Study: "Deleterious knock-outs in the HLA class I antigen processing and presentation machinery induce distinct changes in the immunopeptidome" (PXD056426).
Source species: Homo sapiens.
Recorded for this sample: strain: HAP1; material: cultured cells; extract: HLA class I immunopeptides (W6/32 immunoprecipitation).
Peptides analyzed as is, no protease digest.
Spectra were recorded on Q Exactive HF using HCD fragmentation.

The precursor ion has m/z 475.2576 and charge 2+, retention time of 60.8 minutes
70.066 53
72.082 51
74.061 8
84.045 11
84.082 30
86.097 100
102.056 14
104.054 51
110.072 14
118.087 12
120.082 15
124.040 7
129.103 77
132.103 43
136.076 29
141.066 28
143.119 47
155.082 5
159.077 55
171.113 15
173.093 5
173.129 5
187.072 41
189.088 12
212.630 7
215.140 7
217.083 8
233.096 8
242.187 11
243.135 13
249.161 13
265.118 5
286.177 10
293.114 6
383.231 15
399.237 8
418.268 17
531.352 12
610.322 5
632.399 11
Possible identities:
* GEMTLKSAL | 99%
Mods: none; Formula: C40H72N10O14S; Mass error: +5.9 ppm; Matched intensity: 44%; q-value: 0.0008; Source protein: Proteasome subunit alpha type-4 (PSMA4, P25789); Taxon: Homo sapiens; Residues whose order the peaks leave open: G1-E2, K6-A8
Peak identities: T immonium (74.061), E-H2O immonium (84.045), K-NH3 immonium (84.082), L/I immonium (86.097), E immonium (102.056), M immonium (104.054), y1 (132.103), a2 (159.077), b2 (187.072), y4 (418.268), y5 (531.352), y6 (632.399)